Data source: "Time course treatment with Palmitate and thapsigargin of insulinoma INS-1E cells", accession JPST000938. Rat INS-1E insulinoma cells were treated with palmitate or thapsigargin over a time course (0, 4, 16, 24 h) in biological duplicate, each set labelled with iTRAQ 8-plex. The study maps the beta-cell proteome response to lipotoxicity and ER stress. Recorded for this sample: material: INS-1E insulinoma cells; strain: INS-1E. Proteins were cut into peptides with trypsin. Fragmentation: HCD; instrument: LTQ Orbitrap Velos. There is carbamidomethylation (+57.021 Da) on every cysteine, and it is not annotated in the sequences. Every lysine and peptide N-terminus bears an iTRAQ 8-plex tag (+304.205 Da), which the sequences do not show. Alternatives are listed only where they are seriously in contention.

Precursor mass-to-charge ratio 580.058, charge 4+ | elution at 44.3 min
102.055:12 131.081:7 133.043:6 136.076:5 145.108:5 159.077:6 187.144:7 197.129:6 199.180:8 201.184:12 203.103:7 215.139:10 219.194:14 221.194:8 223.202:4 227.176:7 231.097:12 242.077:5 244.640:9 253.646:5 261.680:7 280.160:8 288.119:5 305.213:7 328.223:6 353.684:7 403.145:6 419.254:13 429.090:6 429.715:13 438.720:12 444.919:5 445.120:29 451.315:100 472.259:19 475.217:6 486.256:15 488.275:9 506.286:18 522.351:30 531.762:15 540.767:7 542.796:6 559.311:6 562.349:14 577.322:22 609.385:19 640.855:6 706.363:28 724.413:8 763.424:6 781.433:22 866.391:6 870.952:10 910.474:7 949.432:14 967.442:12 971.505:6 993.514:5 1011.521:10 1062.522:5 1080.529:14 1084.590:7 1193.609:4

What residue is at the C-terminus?
K = lysine.

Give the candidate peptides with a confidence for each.
NSAECTLILTEGDSAK
Assignment confidence: 0.99

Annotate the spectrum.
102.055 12 imm. E
131.081 7 internal SA-28
133.043 6 imm. C(cam)
136.076 5 ?
145.108 5 ?
159.077 6 internal SA
187.144 7 internal TL-28
197.129 6 internal TL-18
199.180 8 internal LI-28
201.184 12 ?
203.103 7 internal TE-28
215.139 10 internal TL
219.194 14 ?
221.194 8 ?
223.202 4 ?
227.176 7 internal LI
231.097 12 internal TE
242.077 5 ?
244.640 9 ?
253.646 5 ?
261.680 7 y2(2+)
280.160 8 ?
288.119 5 internal SAE
305.213 7 intact tag
328.223 6 internal TLI
353.684 7 ?
403.145 6 internal TEGD
419.254 13 b1
429.090 6 ?
429.715 13 ?
438.720 12 ?
444.919 5 ?
445.120 29 ?
451.315 100 y1
472.259 19 ?
475.217 6 ?
486.256 15 ?
488.275 9 b2-18
506.286 18 b2
522.351 30 y2
531.762 15 ?
540.767 7 ?
542.796 6 ?
559.311 6 b3-18
562.349 14 ?
577.322 22 b3
609.385 19 y3
640.855 6 ?
706.363 28 b4
724.413 8 y4
763.424 6 y5-18
781.433 22 y5
866.391 6 b5
870.952 10 y13(2+)
910.474 7 y6
949.432 14 b6-18
967.442 12 b6
971.505 6 ?
993.514 5 y7-18
1011.521 10 y7
1062.522 5 b7-18
1080.529 14 b7
1084.590 7 ?
1193.609 4 b8

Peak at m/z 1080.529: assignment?
The peak at m/z 1080.529 is b7: the first 7 residues (NSAECTL), charge 1+.

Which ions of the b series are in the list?
b1, b2, b3, b4, b5, b6, b7 and b8.